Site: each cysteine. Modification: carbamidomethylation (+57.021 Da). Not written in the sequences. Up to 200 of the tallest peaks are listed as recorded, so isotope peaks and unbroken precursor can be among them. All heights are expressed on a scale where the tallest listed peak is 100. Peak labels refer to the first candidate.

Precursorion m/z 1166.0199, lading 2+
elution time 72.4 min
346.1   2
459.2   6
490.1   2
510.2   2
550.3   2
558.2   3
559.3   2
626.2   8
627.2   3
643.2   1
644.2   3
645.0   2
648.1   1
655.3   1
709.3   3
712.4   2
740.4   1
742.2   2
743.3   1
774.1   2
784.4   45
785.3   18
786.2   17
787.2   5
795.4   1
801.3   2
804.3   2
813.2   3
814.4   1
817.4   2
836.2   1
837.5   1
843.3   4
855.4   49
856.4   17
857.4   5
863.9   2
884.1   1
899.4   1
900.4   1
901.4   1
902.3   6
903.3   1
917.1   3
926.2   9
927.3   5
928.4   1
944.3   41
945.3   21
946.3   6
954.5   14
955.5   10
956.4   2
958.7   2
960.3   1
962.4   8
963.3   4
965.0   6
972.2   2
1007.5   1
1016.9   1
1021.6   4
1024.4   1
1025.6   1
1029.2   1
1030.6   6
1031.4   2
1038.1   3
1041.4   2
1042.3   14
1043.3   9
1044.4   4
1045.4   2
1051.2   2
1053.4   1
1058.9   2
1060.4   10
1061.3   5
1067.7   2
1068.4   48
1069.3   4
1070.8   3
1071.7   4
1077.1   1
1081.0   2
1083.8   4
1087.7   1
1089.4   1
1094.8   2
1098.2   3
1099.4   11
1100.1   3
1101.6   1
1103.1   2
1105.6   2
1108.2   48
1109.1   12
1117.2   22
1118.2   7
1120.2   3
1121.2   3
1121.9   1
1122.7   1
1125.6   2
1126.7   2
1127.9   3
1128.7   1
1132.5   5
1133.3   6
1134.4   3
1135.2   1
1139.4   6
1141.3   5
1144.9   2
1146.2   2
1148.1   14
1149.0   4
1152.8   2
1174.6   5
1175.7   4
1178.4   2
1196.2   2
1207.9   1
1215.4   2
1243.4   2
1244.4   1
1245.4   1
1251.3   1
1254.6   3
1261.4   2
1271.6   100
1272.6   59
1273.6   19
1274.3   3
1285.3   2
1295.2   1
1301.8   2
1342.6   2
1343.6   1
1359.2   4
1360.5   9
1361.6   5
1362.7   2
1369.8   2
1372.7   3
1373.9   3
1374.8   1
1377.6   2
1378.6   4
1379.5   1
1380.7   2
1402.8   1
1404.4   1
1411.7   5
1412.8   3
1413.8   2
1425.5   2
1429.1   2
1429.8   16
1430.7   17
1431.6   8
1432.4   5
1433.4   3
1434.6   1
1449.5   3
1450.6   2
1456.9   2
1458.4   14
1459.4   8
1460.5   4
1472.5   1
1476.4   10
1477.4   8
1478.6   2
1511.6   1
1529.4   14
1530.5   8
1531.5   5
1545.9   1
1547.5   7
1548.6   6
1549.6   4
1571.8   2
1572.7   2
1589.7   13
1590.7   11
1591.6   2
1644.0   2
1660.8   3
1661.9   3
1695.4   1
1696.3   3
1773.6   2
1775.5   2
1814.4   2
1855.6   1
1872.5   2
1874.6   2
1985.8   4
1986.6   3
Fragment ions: y4 (459.2), y5 (558.2), b7-H3PO4 (644.2), b7-H3PO4 13C (645.0), b7 (742.2), b7 13C (743.3), y7 (784.4), y7 13C (785.3), b8-H3PO4 (804.3), y8 (855.4), y8 13C (856.4), b8 (902.3), b8 13C (903.3), y9 (954.5), y9 13C (955.5), b10-H3PO4 (962.4), b10-H3PO4 13C (963.3), b10-H2O (1042.3), b10-H2O 13C (1043.3), b10 (1060.4), b10 13C (1061.3), precursor-H3PO4 2+ (1117.2), b11-H2O (1139.4), y11 (1174.6), y11 13C (1175.7), y12-NH3 (1254.6), y12 (1271.6), y12 13C (1272.6), y13 (1372.7), b13 (1377.6), b14-H3PO4 (1378.6), b14-H3PO4 13C (1379.5), y14-H2O (1411.7), y14-H2O 13C (1412.8), y14 (1429.8), y14 13C (1430.7), b15-H3PO4 (1449.5), b15-H3PO4 13C (1450.6), b14-H2O (1458.4), b14-H2O 13C (1459.4), b14 (1476.4), b14 13C (1477.4), b15-H2O (1529.4), b15-H2O 13C (1530.5), b15 (1547.5), b15 13C (1548.6), y15-H2O (1571.8), y15 (1589.7), y15 13C (1590.7), y16 (1660.8), y16 13C (1661.9), b17 (1773.6), b19 (1985.8), b19 13C (1986.6)
Leading candidate: GDVMS(+79.97)TACGTPGYVAPEVLAQK
Est. probability: 0.75
Other possibilities: GDVMST(+79.97)ACGTPGYVAPEVLAQK (0.25)
From protein: Calcium/calmodulin-dependent protein kinase type 1D (Camk1d, Q8BW96)
Taxon: Mus musculus
Precursor neutral mass: 2330.025 Da

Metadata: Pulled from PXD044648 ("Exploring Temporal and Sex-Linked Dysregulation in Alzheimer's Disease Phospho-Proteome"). The specimen is from Mus musculus. Conditions of this sample: material: hippocampus; time: 9 months of age; extract: TiO2-enriched phosphopeptides. Peptides were produced with trypsin as the protease. The mass spectrometer used was LTQ Orbitrap Elite, with CID as the fragmentation method. Fragments were measured at unit resolution, so match them within 0.5 m/z.